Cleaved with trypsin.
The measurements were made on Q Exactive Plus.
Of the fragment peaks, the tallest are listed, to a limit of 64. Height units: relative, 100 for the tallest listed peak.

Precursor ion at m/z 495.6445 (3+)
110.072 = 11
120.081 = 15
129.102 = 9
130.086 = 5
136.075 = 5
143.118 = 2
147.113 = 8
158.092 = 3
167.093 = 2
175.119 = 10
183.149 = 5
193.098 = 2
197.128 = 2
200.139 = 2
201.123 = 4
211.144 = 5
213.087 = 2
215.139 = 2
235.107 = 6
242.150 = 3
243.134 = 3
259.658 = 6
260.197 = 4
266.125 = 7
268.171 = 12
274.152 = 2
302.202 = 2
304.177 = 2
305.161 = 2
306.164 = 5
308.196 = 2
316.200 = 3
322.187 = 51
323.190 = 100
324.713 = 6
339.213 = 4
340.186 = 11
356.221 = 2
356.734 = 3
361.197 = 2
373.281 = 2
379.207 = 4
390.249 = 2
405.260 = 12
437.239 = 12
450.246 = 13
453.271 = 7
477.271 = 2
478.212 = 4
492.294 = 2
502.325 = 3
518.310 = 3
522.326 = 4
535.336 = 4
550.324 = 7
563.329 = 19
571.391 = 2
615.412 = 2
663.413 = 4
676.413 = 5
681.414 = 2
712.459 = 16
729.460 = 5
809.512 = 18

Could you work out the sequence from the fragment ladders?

In neutral form, the 3+ precursor at m/z 495.6445 has a mass of 1483.912 Da.

y ladder, read from the C-terminal end, beginning with water plus a proton (19.018):
y1 147.113: +128.095 = K
y2 260.197: +113.084 = L/I
y3 373.281: +113.084 = L/I
y4 502.325: +129.044 = E
y5 615.412: +113.087 = L/I
y6 712.459: +97.047 = P
y7 809.512: +97.053 = P
Between the last y ion and the whole peptide (MH+): 675.41 = residues not identified by this step

b ions in order from the N-terminus, measured from a proton (1.007):
b? 322.187: +321.180 = residues not identified by this step
b? 450.246: +128.059 = Q
b? 563.329: +113.083 = L/I
b? 676.413: +113.084 = L/I

Combined: (321.180 Da)QLLPPLELLK. These steps give only the mass of each gap. L is written for L/I.

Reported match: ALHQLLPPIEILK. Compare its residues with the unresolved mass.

321.180: ALH, 321.180 by calculation
Total: 1483.913 Da calculated, 1483.912 Da from the precursor.

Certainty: secure
Peak assignments:
y1	147.113
y2	260.197
y3	373.281
y4	502.325
y5	615.412
y6	712.459
y6^2	356.734
y7	809.512
y7^2	405.260
b3	322.187
b4	450.246
b5	563.329
b6	676.413
y1-H2O	129.102
y1-NH3	130.086
b3-H2O	304.177
a5	535.336
internal-LPP	308.196
internal-PIE	340.186
internal-IEI	356.221
internal-LHQ	379.207
internal-PPIE	437.239
internal-PIEI	453.271
internal-LHQL	492.294
internal-PPIEI	550.324
imm. H	110.072